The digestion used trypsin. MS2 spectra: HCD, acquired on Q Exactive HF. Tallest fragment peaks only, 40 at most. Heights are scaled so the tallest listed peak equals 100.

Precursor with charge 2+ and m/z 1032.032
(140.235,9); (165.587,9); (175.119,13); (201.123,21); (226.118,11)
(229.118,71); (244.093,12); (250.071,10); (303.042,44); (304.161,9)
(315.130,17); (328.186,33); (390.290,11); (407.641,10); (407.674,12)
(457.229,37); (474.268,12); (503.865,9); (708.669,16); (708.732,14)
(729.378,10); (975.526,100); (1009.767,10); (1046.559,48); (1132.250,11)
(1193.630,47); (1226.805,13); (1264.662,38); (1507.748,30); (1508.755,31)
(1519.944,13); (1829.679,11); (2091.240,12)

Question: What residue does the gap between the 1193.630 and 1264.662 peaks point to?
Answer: The separation is 71.032, consistent with alanine (A) at residue mass 71.037.

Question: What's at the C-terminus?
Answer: It is arginine (R).

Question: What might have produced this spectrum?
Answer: DLVEVNEAFAPQYLAVER (0.99)

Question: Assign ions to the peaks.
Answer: y1 = 175.119; a2 = 201.123; int PQ = 226.118; b2 = 229.118; int NE = 244.093; y2 = 304.161; int NEA = 315.130; b3 = 328.186; b4 = 457.229; y4 = 474.268; y8 = 975.526; y9 = 1046.559; y10 = 1193.630; y11 = 1264.662; y13 = 1507.748; y13+i = 1508.755

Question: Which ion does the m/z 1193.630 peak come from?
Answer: The annotation at m/z 1193.630 is y10, which stands for the last 10 residues (FAPQYLAVER), charge 1+.

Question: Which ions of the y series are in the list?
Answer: y1, y2, y4, y8, y9, y10, y11 and y13.

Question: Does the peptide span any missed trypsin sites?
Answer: Zero.

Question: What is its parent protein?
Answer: 3-ketoacyl-CoA thiolase, mitochondrial (ACAA2, P42765), residues 315 to 332.